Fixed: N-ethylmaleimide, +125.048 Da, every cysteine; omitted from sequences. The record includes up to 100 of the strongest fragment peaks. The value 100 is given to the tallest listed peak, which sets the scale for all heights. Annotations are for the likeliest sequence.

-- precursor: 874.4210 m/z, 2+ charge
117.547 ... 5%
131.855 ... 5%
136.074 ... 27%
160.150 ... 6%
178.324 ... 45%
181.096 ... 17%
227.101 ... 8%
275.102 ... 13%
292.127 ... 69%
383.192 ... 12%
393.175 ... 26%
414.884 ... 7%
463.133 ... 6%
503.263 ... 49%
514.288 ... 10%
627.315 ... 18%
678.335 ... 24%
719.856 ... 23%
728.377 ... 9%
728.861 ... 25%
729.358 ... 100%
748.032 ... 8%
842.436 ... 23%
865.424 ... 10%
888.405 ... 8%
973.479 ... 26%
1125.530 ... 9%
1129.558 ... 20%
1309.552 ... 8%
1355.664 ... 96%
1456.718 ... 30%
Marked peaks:
imm. Y: 136.074
PE internal: 227.101
b2-NH3: 275.102
b2: 292.127
PEGV internal: 383.192
b3: 393.175
y4: 503.263
PEGVMI internal: 627.315
y12++: 678.335
y13-H2O++: 719.856
y13++: 728.861
y6: 729.358
y7: 842.436
p-H2O++: 865.424
y8: 973.479
y10: 1129.558
y12: 1355.664
y13: 1456.718
Top candidate: YQTPEGVMIPEPMQK
Certainty: very strong, 99%
Modifications: none; Chemical formula: C77H122N18O24S2; Matched intensity: 81%; Bond coverage: 7 of 14; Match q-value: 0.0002; Observed mass: 1746.827 Da; Order not fixed by the main ion series: Y1-Q2, P4-E5, G6-V7, P10-E11, P12-K15

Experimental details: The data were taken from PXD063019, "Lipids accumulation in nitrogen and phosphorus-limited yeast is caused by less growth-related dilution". Species listed for the study: Yarrowia lipolytica and Rhodotorula toruloides. The sample: strain: IFO0880; material: cells; method: label-free data-dependent acquisition, Orbitrap Fusion Lumos. The protein sample was treated with trypsin for digestion. Fragmentation was carried out by HCD.